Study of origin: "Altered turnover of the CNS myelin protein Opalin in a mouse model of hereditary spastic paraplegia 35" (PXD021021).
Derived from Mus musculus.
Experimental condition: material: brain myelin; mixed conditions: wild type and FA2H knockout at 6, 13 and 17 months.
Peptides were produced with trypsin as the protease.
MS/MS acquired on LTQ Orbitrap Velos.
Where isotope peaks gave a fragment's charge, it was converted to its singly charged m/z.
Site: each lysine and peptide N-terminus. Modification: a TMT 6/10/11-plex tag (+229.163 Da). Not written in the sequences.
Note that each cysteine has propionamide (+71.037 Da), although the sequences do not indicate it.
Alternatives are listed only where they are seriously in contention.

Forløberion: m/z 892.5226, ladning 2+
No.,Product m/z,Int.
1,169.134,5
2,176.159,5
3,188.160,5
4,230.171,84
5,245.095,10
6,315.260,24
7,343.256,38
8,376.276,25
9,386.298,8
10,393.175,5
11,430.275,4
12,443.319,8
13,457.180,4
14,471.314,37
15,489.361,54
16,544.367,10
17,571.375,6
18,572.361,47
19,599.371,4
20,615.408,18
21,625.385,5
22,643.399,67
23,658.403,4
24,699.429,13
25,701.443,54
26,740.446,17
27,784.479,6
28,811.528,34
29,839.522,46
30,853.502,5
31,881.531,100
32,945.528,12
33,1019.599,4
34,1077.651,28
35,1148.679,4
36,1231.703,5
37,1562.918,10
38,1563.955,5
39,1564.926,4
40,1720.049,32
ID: LQTAPVPM(ox)PDLK (prob. 99%)
Modifications: oxidation on M8; Elemental formula: C75[13C]8H140N16[15N]2O22S; Error: -0.7 ppm; Protein: Microtubule-associated protein tau (Mapt, P10637); Protein's organism: Mus musculus; Precursor neutral mass: 1783.031 Da; Order taken from the database: P7-M8, P9-D10
Peak annotations: tag ion = 230.171 | int PM(ox) = 245.095 | a1 = 315.260 | b1 = 343.256 | y1 = 376.276 | a2 = 443.319 | b2 = 471.314 | y2 = 489.361 | a3 = 544.367 | b3 = 572.361 | a4 = 615.408 | b4-H2O = 625.385 | b4 = 643.399 | y4 = 701.443 | b5 = 740.446 | y5-CH4SO = 784.479 | a6 = 811.528 | b6 = 839.522 | y6-CH4SO = 881.531 | y6 = 945.528 | y8-CH4SO = 1077.651